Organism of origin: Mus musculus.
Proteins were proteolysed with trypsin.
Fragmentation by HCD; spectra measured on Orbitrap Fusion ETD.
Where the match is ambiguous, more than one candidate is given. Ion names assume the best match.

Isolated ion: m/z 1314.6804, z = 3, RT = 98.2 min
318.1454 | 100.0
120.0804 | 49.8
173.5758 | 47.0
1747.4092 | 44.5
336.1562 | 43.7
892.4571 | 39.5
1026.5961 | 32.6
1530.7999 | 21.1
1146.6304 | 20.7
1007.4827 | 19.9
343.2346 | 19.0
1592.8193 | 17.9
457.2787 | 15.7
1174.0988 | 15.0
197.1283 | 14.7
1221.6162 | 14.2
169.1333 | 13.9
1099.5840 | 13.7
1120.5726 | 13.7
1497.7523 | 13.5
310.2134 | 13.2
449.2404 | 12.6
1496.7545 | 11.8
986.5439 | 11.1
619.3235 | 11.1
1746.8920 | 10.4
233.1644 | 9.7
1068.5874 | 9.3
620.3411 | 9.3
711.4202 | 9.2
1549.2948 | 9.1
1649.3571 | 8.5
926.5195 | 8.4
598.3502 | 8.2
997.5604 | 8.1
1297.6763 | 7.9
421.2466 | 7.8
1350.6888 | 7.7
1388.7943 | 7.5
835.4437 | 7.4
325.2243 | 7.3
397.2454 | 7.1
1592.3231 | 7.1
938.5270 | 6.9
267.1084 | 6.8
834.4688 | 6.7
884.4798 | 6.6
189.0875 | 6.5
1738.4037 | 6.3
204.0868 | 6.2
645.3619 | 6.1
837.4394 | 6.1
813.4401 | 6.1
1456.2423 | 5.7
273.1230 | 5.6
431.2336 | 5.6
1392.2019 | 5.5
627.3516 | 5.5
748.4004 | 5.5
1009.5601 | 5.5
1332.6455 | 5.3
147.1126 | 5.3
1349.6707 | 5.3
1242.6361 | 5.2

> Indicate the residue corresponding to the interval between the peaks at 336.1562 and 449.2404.
Observed 113.0842, residue mass 113.0841, matched to leucine or isoleucine (L/I).

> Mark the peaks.
147.1126 y1 +K, 343.2346 y3 +PV, 457.2787 y4 +N, 620.3411 y5 +Y, 748.4004 y6 +Q, 835.4437 y7 +S, 892.4571 y8 +G, 1007.4827 y9 +D, 1120.5726 y10 +L, 1221.6162 y11 +T, 1349.6707 y12 +Q, 1496.7545 y13 +F, 1174.0988 y21^2, 1242.6361 y22^2 +H, 1392.2019 y25^2 +N[Deamidated]LA, 1456.2423 y26^2 +Q, 1549.2948 y28^2 +SV, 1592.8193 y29^2 +S, 1649.3571 y30^2 +L, 1747.4092 y32^2 +PV, 189.0875 b2 +ST, 336.1562 b3 +F, 449.2404 b4 +L, 645.3619 b6 +PV, 325.2243 y3-18, 1332.6455 y12-17, 1738.4037 y32-18^2, 318.1454 b3-18, 431.2336 b4-18, 627.3516 b6-18, 421.2466 a4, 169.1333 int(PV-28), 197.1283 int(PV), 273.1230 int(GSQ), 310.2134 int(LPV), 397.2454 int(PVLS), 120.0804 imm. F, 1497.7523 y13 isotope

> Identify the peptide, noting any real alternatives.
STFLPVLSSVQN[Deamidated]LAHPPEVVLTDFQTLDGSQYNPVK
Confidence in the match: 85%
Other candidates: STFLPVLSSVQ[Deamidated]NLAHPPEVVLTDFQTLDGSQYNPVK, probability 5%

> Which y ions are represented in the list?
y1, y3, y4, y5, y6, y7, y8, y9, y10, y11, y12, y13, y21, y22, y25, y26, y28, y29, y30 and y32.

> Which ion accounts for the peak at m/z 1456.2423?
That's y26^2 at m/z 1456.2423, in other words the last 26 residues (QNLAHPPEVVLTDFQTLDGSQYNPVK), charge 2+.